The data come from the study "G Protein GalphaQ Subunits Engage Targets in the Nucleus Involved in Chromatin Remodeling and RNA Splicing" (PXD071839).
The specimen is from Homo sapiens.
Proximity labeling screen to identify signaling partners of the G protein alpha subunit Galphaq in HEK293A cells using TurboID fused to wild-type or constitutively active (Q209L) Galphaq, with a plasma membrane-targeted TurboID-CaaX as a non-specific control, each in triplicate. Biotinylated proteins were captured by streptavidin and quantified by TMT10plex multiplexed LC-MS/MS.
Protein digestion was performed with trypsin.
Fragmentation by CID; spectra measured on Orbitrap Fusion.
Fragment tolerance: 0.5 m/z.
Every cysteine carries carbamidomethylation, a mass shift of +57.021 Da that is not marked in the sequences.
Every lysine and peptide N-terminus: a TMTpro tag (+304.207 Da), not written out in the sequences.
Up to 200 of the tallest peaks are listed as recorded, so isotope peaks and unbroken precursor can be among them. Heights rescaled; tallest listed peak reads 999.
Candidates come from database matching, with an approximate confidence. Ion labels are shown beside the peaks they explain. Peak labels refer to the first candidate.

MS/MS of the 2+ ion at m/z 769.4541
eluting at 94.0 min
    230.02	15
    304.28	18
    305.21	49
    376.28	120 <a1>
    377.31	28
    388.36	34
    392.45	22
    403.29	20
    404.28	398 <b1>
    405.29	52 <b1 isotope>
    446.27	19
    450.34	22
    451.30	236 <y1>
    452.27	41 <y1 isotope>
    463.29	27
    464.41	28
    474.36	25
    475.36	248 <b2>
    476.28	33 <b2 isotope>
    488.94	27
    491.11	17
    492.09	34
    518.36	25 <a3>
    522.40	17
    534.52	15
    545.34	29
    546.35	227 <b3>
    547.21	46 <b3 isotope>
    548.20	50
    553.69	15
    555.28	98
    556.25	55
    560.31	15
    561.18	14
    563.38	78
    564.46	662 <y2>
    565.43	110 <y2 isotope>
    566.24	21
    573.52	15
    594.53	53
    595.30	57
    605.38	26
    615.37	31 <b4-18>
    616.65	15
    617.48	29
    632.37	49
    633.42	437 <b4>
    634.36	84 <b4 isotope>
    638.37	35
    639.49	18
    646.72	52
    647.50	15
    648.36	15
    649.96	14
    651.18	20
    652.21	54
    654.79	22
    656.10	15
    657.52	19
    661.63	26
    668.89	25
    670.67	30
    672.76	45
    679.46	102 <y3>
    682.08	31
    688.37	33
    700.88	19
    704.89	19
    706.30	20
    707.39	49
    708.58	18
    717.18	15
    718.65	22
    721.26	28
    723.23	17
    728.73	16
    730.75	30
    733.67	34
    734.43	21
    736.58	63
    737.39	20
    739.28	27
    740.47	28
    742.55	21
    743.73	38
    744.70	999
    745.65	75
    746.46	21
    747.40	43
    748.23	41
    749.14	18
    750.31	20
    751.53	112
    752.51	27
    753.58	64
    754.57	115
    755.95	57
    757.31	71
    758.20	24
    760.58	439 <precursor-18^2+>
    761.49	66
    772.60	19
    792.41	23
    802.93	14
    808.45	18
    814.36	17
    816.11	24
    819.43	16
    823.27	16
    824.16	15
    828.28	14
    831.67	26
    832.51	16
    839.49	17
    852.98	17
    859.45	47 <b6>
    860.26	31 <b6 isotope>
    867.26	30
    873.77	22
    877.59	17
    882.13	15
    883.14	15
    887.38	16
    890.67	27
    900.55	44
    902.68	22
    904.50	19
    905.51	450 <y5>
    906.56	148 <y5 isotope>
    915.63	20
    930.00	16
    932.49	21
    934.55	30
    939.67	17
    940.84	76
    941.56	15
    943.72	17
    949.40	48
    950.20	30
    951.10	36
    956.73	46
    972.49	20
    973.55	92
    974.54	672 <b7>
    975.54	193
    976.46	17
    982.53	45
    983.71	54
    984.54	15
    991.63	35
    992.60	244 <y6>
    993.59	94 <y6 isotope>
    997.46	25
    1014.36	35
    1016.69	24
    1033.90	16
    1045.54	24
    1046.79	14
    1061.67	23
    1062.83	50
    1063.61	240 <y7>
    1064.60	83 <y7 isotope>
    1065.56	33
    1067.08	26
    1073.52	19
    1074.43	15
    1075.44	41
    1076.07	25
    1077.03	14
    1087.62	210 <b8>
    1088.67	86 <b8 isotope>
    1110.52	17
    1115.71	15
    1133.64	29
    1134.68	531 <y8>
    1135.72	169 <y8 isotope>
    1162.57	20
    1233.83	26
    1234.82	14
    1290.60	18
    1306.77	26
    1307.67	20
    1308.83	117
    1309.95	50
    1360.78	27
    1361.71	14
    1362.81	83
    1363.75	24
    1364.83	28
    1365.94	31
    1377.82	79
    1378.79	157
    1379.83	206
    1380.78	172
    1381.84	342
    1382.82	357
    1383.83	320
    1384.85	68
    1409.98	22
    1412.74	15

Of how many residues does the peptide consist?
Peptide length = 9 residues.

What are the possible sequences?
1. VAASPEDIK (confidence 0.99)

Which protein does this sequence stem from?
Small ribosomal subunit protein mS27 (MRPS27, Q92552), residues 266 to 274.

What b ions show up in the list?
b1, b2, b3, b4, b6, b7 and b8.

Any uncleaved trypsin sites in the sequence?
No missed cleavages.